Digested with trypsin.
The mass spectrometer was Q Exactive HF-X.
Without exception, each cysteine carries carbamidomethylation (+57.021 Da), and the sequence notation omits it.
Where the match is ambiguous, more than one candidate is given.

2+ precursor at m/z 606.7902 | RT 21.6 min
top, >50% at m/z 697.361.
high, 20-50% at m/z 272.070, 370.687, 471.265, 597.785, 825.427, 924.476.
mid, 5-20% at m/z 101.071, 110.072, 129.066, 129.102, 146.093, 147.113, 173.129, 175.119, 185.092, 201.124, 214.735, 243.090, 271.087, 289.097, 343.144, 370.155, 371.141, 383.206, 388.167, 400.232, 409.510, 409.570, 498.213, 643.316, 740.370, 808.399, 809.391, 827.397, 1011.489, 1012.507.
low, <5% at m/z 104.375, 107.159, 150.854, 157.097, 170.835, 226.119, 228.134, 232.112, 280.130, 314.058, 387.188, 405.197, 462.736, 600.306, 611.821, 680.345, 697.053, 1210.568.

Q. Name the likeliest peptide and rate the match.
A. QCVQPEAPQR
Assignment confidence: 0.99

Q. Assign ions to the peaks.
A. 101.071 (a1), 175.119 (y1), 226.119 (internal QP), 228.134 (internal VQ), 271.087 (b2-H2O), 272.070 (b2-NH3), 289.097 (b2), 370.155 (b3-H2O), 371.141 (b3-NH3), 383.206 (y3-NH3), 388.167 (b3), 400.232 (y3), 471.265 (y4), 498.213 (b4-H2O), 597.785 (prec-H2O++), 600.306 (y5), 680.345 (y6-NH3), 697.361 (y6), 808.399 (y7-NH3), 825.427 (y7), 924.476 (y8)

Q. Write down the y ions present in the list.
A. y1, y3, y4, y5, y6, y7 and y8.

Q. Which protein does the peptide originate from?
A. Nidogen (DPMN_084863, A0A9D3YF19, Dreissena polymorpha), residues 314 to 323; number of other genes with the same peptide: 1.